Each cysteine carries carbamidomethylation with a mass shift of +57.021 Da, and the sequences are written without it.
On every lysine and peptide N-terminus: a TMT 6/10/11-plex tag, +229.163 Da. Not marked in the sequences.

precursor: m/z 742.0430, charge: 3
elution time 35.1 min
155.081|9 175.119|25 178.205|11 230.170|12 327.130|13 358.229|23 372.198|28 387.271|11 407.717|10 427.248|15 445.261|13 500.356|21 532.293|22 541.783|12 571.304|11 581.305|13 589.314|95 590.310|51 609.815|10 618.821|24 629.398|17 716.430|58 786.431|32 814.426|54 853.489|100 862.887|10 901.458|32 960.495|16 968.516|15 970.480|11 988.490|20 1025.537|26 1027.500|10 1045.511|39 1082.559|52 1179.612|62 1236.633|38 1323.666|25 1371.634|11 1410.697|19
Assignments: 175.12 y(1), 387.27 y(3), 500.36 y(4), 629.40 y(5), 716.43 y(6), 853.49 y(7), 427.25 y(7)^2, 968.52 y(8), 1025.54 y(9), 1082.56 y(10), 541.78 y(10)^2, 1179.61 y(11), 590.31 y(11)^2, 1236.63 y(12), 618.82 y(12)^2, 1323.67 y(13), 1410.70 y(14), 358.23 b(1), 445.26 b(2), 532.29 b(3), 589.31 b(4), 814.43 b(7), 901.46 b(8), 988.49 b(9), 1045.51 b(10), 1371.63 b(14), 862.89 b(17)^2, 581.31 y(11)-H2O^2, 609.82 y(12)-H2O^2, 571.30 b(4)-H2O, 970.48 b(9)-H2O, 1027.50 b(10)-H2O, 786.43 a(7), 960.50 a(9), 155.08 internal GP, 327.13 internal PGGD, 230.17 whole tag
Putative peptide: QSSGPGASSGPGGDHSELIVR (almost certain)
Molecular formula: C89[13C]4H151N28[15N]O34 | From protein: Isoform 2 of Elongation factor 1-delta (Eef1d, P57776-2) | Protein positions: 39-59 | Neutral mass: 2223.107 Da | Order not fixed by the main ion series: P5-A7, I19-V20

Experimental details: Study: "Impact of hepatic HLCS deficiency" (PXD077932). The sample derives from Mus musculus. The sample: run type: fraction series; material: liver; genotype: Hlcs floxed; time: 24 h fasted; tmt mix: eGFP-injected control and iCre-injected Hlcs liver knockout; fraction: 10. The digest was prepared with trypsin. Spectra were acquired by HCD fragmentation; the instrument was Orbitrap Fusion Lumos.